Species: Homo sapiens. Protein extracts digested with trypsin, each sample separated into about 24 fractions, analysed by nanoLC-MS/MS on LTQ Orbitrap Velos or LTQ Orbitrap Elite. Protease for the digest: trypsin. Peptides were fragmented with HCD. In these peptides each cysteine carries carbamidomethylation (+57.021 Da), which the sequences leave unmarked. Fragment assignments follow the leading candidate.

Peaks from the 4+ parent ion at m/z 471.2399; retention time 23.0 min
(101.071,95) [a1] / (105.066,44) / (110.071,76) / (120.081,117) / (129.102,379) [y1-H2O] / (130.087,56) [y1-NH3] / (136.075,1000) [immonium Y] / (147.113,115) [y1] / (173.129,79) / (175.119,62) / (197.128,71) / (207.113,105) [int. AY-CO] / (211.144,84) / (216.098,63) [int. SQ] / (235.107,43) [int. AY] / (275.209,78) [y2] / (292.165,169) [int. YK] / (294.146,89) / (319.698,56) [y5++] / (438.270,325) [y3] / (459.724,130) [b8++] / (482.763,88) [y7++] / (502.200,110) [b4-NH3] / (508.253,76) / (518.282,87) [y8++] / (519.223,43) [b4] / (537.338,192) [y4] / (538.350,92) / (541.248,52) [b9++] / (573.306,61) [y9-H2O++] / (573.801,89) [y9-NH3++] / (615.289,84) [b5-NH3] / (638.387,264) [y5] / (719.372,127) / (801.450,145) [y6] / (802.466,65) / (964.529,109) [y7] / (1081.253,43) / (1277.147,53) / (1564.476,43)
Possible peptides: {"QM(+15.99)KDISQAYYTVYKK": 0.99}
Modified residues: oxidation on M2; Precursor error: -2.0 ppm; Bond coverage: 9 of 14; Order taken from the database: Q1-D4, I5-Q7